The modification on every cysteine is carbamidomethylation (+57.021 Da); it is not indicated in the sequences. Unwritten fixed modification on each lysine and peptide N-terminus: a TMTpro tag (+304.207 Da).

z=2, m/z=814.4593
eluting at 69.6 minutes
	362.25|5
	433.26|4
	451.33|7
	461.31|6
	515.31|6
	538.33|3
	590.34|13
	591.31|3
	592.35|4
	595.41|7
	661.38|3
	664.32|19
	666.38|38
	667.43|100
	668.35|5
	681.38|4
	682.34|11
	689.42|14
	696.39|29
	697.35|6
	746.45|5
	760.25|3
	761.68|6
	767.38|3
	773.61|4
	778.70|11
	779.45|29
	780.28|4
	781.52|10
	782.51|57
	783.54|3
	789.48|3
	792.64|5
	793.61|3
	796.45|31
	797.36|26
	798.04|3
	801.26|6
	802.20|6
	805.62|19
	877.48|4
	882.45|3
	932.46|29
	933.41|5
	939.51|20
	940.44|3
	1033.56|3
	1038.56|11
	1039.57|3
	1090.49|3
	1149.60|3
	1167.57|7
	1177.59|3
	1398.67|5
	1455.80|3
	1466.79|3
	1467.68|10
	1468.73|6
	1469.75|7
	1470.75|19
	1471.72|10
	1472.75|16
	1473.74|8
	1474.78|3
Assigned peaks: 362.25 [b1] | 451.33 [y1] | 461.31 [b2] | 538.33 [y2] | 590.34 [b3] | 591.31 [b3 isotope] | 595.41 [y3] | 661.38 [a4] | 689.42 [b4] | 696.39 [y4] | 697.35 [y4 isotope] | 746.45 [b5] | 789.48 [a6] | 805.62 [prec-H2O++] | 882.45 [y6] | 932.46 [b7] | 933.41 [b7 isotope] | 939.51 [y7] | 940.44 [y7 isotope] | 1033.56 [b8] | 1038.56 [y8] | 1039.57 [y8 isotope] | 1090.49 [b9] | 1167.57 [y9] | 1177.59 [b10]
Potential peptides:
  GVEVGADTGSK - 99%
Precursor error: -2.1 ppm | Matched intensity: 30% | Backbone bonds with an ion: 9 of 10 | Species: Homo sapiens | Residues the ladder does not order: A6-D7

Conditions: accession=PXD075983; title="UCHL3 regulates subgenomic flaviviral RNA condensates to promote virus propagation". organism=Homo sapiens. The sample: strain: HEK293; material: streptavidin pulldown of cell lysate; extract: biotinylated proteins (BASU proximity labelling, streptavidin enrichment); mixed conditions: ZIKV sfRNA-BoxB or control RNA motif, Zika virus or mock infection. The sample was digested using trypsin. Recorded with CID fragmentation (instrument: Q Exactive HF). The fragment scans are low resolution (about ±0.5 m/z).